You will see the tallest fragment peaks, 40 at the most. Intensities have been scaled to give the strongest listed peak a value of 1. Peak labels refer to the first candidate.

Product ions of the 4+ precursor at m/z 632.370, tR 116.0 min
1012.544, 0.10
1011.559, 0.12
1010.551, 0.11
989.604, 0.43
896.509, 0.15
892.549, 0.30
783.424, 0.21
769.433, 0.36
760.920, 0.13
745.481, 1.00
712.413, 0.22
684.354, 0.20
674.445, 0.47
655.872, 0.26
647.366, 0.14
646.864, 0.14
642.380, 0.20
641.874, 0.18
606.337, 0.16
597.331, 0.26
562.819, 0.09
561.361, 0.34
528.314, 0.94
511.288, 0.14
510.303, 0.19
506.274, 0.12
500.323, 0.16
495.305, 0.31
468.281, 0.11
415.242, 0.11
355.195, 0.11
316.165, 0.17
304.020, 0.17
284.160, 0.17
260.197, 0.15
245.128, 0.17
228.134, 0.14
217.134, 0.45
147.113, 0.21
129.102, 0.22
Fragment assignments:
y1+ +K	147.113
y2+ +I	260.197
y5+ +STL	561.361
y6+ +L	674.445
y7+ +A	745.481
y8+ +F	892.549
y9+ +P	989.604
y9++	495.305
b5+	528.314
b9++	506.274
b10++ +L	562.819
b11++ +S	606.337
b12++ +V	655.872
b13++ +L	712.413
b14++ +N	769.433
y1-H2O+	129.102
b5-H2O+	510.303
b5-NH3+	511.288
b11-H2O++	597.331
b12-H2O++	646.864
b14-NH3++	760.920
a5+	500.323
PF-CO internal	217.134
LN internal	228.134
PF internal	245.128
PFA internal	316.165
PKE internal	355.195
IPKE internal	468.281
PKEELS internal	684.354
b12-H2O++ iso1	647.366
Plausible peptides:
* KGTQIPKEELSVLNPFALSTLIK	0.99
Modified residues: none | Theoretical neutral mass: 2525.4469 Da | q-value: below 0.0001 | From protein: Multifunctional fusion protein (rpoB, A0ABN0B7Z4) | Location: 1008-1030 | Species: Helicobacter cinaedi | Neutral mass: 2525.451 Da | Residues the ladder does not order: K1-I5, P6-E9, S19-L21

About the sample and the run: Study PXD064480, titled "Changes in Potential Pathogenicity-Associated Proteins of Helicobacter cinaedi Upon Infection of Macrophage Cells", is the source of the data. Organism(s): Helicobacter cinaedi CCUG 18818 = ATCC BAA-847. Recorded for this sample: strain: ATCC BAA-847. Digestion enzyme: trypsin. The instrument was Q Exactive HF.